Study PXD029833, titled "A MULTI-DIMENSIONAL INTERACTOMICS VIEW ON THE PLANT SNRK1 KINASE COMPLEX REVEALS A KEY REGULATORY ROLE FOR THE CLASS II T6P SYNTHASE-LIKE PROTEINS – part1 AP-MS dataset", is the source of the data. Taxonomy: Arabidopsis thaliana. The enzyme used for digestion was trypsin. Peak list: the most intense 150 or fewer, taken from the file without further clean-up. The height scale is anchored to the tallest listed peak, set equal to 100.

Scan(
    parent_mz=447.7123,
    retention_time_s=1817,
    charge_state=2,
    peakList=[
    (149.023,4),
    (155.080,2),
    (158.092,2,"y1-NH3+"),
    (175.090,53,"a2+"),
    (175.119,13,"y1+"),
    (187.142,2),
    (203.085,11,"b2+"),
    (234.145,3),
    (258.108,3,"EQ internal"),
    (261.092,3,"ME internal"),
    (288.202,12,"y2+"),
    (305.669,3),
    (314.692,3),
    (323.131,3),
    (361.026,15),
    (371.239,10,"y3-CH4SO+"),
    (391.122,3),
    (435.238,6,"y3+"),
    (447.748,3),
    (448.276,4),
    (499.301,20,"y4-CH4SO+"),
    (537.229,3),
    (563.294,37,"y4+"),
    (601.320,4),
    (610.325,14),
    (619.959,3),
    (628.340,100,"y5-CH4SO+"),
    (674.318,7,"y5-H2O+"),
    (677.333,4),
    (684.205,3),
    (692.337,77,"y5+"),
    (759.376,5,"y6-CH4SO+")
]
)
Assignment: AMEQM[Oxidation]LR, probability 99%
Chemical formula: C35H63N11O12S2
Explained intensity: 82%
Cleavages seen: 5 of 6
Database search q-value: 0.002
Peptide ends: one end was not made by the enzyme